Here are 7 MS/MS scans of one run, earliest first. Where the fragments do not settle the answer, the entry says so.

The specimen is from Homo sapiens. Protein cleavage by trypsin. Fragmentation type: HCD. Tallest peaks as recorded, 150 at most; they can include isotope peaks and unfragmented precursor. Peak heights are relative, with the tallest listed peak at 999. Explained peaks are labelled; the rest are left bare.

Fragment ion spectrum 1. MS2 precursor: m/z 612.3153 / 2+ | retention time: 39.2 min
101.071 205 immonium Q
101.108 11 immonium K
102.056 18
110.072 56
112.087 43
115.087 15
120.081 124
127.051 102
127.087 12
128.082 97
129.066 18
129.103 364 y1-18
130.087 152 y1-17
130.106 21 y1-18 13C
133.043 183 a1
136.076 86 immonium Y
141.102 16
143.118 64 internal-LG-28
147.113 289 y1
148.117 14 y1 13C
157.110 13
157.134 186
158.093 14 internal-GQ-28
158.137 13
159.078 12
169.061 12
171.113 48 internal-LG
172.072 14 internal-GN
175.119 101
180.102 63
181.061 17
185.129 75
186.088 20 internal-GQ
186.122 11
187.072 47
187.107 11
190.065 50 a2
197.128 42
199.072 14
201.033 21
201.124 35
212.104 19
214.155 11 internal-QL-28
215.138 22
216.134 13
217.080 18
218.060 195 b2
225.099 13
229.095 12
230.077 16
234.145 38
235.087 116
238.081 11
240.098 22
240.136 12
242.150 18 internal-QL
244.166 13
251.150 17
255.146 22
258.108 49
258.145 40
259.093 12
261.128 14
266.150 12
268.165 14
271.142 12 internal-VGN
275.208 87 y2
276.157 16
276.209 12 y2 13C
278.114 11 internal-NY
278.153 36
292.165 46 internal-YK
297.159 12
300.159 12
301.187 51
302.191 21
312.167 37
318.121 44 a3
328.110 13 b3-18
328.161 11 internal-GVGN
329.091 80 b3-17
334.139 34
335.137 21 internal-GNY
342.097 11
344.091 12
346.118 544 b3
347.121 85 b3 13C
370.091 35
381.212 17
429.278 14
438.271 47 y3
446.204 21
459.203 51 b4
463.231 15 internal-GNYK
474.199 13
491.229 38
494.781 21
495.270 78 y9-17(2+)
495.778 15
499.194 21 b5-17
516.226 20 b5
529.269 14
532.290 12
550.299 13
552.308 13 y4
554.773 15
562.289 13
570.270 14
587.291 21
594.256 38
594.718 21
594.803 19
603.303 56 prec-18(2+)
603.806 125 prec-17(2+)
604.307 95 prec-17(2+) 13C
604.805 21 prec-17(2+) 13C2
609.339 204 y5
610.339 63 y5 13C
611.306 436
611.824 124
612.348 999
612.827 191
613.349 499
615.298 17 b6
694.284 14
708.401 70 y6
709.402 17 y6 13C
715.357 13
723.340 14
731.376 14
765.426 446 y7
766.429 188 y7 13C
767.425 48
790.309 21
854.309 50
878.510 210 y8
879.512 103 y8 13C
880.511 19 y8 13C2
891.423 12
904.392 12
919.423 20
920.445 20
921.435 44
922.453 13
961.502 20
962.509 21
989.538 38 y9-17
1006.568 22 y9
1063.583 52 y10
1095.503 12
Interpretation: C(+57.02)GQLGVGNYKK (99%)
Theoretical neutral mass: 1222.6128 Da
Matched intensity: 49%
Cleavages seen: 10 of 10
Precursor neutral mass: 1222.616 Da

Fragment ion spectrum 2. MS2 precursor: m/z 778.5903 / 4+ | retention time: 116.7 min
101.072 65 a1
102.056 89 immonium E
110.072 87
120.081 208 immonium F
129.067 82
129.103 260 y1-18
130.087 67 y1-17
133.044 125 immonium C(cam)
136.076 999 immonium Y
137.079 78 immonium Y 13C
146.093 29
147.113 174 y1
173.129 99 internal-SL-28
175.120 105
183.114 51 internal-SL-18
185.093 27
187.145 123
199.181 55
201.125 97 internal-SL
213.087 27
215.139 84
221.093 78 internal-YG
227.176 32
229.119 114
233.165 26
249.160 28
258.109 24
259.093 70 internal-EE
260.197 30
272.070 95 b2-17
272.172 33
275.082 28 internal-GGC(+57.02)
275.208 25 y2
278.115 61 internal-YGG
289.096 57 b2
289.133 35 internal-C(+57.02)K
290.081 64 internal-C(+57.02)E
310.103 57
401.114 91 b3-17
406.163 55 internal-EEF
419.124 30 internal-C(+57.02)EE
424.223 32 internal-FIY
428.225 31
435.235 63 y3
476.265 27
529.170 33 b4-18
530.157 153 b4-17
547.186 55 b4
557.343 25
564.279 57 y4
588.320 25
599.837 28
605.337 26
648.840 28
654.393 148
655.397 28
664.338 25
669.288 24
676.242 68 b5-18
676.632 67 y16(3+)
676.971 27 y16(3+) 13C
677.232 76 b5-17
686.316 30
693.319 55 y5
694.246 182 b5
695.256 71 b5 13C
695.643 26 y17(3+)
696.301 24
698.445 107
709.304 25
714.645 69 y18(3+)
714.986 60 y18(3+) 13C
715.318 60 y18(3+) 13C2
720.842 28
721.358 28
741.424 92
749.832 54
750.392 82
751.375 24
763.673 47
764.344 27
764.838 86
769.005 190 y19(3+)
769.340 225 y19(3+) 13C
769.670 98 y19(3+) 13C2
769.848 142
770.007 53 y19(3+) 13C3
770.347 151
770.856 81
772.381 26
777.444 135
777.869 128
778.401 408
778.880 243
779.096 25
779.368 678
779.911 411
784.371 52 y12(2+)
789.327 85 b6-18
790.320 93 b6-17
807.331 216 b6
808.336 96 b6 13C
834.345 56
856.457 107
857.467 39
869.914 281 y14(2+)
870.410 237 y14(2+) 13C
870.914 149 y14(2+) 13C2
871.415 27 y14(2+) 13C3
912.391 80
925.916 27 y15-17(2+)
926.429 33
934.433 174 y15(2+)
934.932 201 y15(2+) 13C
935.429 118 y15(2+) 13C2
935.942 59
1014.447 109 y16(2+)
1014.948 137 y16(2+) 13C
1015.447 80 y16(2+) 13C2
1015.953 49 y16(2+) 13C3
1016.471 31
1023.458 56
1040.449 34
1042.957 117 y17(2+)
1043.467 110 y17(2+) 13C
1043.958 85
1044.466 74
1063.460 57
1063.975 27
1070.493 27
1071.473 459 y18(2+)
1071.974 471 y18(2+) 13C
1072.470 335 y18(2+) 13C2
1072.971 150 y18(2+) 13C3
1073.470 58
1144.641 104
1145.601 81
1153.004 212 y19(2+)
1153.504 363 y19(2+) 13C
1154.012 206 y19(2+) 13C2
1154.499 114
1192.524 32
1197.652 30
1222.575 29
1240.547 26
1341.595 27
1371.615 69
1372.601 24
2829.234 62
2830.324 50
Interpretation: QC(+57.02)EEFIYGGC(+57.02)EGNQNRFESLEEC(+57.02)KK (99%)
Theoretical neutral mass: 3110.3168 Da
Matched intensity: 61%
Cleavages seen: 15 of 24
Precursor neutral mass: 3110.332 Da

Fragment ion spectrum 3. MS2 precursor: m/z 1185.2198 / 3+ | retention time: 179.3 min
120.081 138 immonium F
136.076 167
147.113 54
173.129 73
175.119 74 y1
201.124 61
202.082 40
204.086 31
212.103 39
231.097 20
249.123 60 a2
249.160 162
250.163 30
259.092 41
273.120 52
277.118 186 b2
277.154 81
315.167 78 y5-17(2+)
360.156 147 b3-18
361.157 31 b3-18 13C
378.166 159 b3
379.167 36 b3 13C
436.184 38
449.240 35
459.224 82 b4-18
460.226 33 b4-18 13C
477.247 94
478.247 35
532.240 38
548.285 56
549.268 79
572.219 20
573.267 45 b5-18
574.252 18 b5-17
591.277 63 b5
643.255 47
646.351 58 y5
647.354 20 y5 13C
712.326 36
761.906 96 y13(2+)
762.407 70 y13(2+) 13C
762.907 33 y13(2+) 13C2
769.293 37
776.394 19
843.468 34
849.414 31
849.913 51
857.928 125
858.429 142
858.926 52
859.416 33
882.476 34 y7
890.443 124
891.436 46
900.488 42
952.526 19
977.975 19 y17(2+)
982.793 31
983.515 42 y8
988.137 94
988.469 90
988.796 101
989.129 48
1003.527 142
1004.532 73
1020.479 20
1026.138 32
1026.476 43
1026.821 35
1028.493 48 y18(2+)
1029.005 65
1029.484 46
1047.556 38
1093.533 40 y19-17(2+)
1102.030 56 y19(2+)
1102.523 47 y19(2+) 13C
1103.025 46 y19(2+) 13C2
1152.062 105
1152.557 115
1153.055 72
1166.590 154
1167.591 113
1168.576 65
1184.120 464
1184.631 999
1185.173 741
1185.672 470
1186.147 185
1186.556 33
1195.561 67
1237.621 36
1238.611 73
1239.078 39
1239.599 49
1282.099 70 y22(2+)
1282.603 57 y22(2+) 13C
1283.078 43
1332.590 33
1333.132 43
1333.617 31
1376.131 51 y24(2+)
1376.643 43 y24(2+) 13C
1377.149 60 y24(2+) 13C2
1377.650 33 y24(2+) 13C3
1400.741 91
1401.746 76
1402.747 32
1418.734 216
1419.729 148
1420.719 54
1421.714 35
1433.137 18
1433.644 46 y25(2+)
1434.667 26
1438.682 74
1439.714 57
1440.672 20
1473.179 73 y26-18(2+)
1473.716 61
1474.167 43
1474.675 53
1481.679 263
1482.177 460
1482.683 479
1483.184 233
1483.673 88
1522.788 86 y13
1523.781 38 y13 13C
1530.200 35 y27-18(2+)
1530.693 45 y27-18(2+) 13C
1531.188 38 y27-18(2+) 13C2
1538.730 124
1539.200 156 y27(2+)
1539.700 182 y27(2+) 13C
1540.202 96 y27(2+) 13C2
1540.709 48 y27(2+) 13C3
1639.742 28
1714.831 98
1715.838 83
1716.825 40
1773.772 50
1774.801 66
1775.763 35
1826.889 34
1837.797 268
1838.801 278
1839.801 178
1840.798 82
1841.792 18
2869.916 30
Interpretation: FETVNPN(+0.98)STSSWFTESDTPQTNVTHVTQLER (75%) / FETVNPNSTSSWFTESDTPQTNVTHVTQLER at M+1 (20%)
A deamidated peptide is hard to tell from a heavier isotope of the unmodified one.
Precursor neutral mass: 3552.638 Da

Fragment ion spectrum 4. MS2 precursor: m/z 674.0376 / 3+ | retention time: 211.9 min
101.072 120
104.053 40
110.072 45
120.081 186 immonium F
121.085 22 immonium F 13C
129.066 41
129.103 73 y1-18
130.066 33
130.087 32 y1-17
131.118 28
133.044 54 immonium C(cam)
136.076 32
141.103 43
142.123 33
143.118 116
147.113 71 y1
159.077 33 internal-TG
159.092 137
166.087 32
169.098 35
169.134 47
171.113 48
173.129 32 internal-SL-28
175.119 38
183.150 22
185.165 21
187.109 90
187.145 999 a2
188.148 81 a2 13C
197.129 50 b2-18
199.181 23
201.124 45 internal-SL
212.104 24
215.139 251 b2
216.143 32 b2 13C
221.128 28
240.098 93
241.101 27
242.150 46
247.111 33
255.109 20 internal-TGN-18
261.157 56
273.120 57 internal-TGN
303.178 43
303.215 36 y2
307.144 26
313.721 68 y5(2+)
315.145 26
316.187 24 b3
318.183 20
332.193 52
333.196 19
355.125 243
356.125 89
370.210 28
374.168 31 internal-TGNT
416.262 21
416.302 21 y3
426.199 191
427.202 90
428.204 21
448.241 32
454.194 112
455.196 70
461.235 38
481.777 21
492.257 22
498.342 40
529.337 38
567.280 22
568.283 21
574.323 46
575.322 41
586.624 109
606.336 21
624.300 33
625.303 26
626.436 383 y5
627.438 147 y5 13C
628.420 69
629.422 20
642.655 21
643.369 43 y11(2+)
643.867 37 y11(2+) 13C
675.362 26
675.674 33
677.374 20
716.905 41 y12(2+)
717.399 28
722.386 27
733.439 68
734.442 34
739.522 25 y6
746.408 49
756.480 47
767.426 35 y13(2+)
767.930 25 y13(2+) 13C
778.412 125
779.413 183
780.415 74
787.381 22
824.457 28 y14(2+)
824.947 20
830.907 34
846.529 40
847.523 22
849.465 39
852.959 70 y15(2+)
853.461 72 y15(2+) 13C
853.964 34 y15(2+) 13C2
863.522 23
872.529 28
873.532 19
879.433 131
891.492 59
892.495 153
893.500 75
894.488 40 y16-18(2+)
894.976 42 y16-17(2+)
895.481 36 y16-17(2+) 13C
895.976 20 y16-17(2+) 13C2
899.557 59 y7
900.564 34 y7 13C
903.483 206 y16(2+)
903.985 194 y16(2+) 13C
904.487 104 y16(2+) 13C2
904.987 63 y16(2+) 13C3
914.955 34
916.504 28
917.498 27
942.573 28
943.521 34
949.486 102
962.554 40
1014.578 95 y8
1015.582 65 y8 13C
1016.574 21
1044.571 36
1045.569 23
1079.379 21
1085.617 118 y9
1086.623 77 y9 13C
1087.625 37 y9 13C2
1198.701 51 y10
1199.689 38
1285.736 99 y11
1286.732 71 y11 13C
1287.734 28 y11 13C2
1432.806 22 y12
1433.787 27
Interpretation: TLTGNTFSLADC(+57.02)IPLLRK (99%)
Theoretical neutral mass: 2019.0823 Da
Matched intensity: 49%
Cleavages seen: 15 of 17
Precursor neutral mass: 2019.091 Da

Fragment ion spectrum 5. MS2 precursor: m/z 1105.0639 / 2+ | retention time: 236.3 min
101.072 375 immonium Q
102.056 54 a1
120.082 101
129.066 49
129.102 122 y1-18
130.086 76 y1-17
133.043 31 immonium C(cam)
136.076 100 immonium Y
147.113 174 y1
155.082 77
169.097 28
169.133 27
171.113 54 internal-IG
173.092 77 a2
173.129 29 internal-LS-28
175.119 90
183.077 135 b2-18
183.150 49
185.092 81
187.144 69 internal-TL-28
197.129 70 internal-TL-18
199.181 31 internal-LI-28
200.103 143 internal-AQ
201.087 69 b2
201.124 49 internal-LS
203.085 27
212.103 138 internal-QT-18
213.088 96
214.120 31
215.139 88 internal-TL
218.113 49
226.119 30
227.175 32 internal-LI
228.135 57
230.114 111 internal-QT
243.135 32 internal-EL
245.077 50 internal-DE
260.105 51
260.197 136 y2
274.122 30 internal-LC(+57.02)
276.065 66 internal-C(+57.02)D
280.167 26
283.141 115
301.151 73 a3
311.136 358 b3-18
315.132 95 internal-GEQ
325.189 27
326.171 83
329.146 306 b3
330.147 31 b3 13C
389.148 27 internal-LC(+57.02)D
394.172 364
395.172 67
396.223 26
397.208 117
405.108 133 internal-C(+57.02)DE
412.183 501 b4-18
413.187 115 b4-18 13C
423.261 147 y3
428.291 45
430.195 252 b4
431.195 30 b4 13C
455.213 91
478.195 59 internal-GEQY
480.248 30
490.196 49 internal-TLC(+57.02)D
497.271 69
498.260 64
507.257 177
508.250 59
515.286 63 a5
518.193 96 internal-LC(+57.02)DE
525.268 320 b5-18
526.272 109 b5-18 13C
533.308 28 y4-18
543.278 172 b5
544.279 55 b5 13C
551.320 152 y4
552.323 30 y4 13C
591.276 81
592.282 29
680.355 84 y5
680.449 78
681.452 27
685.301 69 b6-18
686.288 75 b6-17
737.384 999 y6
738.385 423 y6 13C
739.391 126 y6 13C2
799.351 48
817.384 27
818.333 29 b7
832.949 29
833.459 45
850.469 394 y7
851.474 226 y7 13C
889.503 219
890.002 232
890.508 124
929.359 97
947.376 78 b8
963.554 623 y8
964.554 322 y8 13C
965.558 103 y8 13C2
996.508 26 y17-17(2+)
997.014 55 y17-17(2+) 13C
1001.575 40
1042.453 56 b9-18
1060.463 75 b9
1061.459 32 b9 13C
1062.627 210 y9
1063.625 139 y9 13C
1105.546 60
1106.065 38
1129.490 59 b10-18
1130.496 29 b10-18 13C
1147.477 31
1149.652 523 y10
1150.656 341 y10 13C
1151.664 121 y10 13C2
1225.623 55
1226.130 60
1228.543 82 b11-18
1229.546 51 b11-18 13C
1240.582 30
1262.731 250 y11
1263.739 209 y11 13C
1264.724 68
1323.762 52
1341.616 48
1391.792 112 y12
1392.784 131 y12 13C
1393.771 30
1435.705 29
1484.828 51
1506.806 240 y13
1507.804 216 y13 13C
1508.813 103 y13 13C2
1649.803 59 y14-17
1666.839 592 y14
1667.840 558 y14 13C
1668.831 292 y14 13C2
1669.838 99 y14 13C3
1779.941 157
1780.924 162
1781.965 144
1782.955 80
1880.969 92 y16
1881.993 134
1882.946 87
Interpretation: EAQTLC(+57.02)DELSVLIGEQYLK (99%)
Theoretical neutral mass: 2208.0984 Da
Matched intensity: 75%
Cleavages seen: 17 of 18
Precursor neutral mass: 2208.113 Da

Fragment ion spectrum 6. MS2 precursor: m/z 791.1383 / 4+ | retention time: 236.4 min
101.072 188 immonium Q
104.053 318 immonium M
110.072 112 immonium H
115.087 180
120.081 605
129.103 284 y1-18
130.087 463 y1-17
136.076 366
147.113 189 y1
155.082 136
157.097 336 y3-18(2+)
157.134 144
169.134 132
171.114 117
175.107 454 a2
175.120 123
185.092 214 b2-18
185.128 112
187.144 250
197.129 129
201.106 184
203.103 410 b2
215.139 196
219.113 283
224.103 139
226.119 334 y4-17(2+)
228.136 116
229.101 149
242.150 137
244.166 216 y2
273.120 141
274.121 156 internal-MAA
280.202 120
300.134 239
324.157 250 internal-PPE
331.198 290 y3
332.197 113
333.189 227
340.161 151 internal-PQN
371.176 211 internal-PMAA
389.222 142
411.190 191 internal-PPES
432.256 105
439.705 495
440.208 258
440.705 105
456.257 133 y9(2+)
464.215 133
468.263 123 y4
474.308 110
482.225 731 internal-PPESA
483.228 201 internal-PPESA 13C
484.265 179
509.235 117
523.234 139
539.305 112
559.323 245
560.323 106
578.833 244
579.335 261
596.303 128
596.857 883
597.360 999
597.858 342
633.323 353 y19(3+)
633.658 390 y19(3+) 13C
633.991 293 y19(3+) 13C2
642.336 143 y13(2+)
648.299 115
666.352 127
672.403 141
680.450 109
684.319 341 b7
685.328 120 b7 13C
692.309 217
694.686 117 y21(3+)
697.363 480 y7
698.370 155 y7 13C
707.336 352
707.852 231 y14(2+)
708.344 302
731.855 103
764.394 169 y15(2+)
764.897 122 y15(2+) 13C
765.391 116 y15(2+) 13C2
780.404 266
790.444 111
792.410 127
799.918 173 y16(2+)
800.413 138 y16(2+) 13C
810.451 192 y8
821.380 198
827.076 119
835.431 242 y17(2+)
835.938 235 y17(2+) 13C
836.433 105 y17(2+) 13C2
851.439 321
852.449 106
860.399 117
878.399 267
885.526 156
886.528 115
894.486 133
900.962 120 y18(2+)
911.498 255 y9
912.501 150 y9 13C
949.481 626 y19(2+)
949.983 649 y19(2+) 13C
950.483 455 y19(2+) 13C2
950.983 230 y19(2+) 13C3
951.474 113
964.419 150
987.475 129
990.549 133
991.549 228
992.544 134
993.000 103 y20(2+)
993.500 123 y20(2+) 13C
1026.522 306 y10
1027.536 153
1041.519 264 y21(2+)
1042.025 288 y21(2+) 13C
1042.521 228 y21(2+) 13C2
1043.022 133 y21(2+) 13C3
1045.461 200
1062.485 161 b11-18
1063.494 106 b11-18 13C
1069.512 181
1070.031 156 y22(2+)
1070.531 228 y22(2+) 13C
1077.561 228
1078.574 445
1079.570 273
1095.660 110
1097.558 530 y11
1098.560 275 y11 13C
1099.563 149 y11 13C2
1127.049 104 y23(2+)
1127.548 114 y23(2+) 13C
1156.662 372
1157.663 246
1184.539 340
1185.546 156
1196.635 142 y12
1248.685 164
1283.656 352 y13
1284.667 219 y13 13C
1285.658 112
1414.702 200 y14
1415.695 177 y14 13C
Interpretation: TTPPESAPQNGPSPMAALMSVADTLGTAHSPK (99%)
Theoretical neutral mass: 3160.5169 Da
Matched intensity: 50%
Cleavages seen: 23 of 31
Precursor neutral mass: 3160.524 Da

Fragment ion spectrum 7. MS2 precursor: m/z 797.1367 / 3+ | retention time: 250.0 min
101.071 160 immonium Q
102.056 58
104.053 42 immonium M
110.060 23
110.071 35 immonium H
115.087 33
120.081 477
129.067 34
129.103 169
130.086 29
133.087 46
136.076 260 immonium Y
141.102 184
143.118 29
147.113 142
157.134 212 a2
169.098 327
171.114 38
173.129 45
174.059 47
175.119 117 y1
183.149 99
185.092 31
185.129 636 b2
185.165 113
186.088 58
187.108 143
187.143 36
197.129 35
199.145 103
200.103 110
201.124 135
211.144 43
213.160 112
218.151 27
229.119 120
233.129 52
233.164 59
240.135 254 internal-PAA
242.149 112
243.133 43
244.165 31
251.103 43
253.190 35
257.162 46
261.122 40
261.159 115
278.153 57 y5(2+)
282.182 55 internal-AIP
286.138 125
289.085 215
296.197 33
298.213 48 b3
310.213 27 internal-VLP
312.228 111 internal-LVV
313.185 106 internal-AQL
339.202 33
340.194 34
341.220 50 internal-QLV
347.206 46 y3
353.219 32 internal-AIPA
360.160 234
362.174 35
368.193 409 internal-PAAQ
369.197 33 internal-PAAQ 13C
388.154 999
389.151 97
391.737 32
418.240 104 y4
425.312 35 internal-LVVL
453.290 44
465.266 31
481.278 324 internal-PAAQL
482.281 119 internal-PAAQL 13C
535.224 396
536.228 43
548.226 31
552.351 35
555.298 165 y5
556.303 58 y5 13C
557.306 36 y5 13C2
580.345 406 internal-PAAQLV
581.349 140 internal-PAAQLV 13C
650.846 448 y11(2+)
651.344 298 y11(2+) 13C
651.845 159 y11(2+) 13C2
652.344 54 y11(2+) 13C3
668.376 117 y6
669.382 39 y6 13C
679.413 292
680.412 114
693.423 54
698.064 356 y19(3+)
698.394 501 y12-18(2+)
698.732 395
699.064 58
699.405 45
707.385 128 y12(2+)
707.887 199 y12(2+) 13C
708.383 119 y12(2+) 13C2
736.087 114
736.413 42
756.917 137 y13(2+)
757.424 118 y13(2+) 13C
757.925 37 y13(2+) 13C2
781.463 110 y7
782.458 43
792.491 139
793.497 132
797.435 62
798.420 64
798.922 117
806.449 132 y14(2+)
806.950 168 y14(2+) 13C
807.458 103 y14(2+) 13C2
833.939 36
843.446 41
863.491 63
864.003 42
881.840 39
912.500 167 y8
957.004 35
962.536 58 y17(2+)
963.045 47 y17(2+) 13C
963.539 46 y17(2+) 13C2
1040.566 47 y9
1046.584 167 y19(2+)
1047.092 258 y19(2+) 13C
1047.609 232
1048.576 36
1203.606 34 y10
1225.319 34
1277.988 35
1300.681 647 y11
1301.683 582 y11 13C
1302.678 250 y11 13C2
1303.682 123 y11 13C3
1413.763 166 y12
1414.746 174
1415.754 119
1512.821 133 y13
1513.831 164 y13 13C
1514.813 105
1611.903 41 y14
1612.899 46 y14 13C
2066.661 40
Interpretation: LAIPAAQLVVLPYQMLLHAATR (90%)
Theoretical neutral mass: 2388.3715 Da
Matched intensity: 55%
Cleavages seen: 16 of 21
Precursor neutral mass: 2388.388 Da